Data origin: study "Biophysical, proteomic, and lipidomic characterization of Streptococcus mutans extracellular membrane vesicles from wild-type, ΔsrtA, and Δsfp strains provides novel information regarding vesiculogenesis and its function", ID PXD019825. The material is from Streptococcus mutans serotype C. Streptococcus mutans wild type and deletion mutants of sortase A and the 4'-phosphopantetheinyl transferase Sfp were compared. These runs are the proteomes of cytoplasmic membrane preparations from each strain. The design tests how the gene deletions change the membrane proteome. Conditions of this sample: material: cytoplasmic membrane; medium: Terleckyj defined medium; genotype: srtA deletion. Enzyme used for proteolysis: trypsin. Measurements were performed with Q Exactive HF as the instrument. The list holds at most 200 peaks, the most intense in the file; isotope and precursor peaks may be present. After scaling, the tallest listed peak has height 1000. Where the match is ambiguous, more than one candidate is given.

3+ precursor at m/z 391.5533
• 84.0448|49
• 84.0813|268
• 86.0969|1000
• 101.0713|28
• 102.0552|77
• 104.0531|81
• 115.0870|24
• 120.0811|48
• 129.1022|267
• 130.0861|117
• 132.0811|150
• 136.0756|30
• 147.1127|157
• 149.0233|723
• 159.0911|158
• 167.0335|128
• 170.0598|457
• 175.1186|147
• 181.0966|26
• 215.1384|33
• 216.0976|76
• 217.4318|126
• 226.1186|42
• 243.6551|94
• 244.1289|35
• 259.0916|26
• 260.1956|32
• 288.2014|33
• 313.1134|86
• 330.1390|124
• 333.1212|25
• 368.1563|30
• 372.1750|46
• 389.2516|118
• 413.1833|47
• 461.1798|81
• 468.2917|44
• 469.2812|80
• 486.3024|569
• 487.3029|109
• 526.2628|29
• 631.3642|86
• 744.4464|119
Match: QSNMLIPTLR, 99%
Mass error: -0.2 ppm; Intensity explained: 46%; Backbone bonds with an ion: 7 of 9; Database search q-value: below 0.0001; Source protein: Proline--tRNA ligase (proS, Q8DSJ9); Location: 3-12; Organism: Streptococcus mutans; Measured neutral mass: 1171.638 Da
Fragment annotation: 84.0448 is imm Q-NH3, 86.0969 is imm L/I, 101.0713 is a1, 104.0531 is imm M, 175.1186 is y1, 215.1384 is internal TL, 216.0976 is b2, 243.6551 is y4++, 288.2014 is y2, 313.1134 is b3-NH3, 330.1390 is b3, 333.1212 is internal SNM, 389.2516 is y3, 461.1798 is b4, 468.2917 is y4-H2O, 469.2812 is y4-NH3, 486.3024 is y4, 487.3029 is y4 M+1